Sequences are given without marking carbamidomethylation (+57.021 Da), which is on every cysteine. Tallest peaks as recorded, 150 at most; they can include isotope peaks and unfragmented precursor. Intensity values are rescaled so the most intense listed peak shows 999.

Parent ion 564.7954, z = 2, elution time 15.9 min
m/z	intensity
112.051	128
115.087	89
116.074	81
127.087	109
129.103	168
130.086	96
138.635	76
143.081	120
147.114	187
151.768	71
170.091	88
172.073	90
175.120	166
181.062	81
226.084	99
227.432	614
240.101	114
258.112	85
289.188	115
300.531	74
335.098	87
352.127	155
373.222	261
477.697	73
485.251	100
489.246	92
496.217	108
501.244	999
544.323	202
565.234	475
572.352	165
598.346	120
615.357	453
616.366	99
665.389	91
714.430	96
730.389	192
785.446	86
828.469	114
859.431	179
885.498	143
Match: ENGNVAK[Carbamyl]TPR
Probability: 0.90
PTMs: carbamylation on K7 | Calculated monoisotopic mass: 1127.5683 Da | Precursor mass error: +7.0 ppm | Cleavages seen: 7 of 9 | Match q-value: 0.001 | From protein: Proliferation marker protein Ki-67 (MKI67, P46013) | Organism: Homo sapiens | Residues the ladder does not order: E1-N2, T8-P9
Identified fragments: 175.120: y1 | 373.222: y3 | 544.323: y4 | 615.357: y5 | 714.430: y6 | 828.469: y7 | 885.498: y8 | 226.084: b2-H2O | 496.217: b5-H2O

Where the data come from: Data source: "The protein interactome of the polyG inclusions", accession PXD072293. Sample from Homo sapiens. The study identifies proteins associated with polyG intranuclear inclusions, relevant to neuronal intranuclear inclusion disease. HEK293T cells expressing nuclear-localized polyG–EGFP were lysed and the inclusions were purified by differential centrifugation and high-salt and sarcosyl washes, then analysed by proteomics. Peptides were generated by digestion with trypsin. Peptides were fragmented with HCD and the spectra were recorded on timsTOF Pro.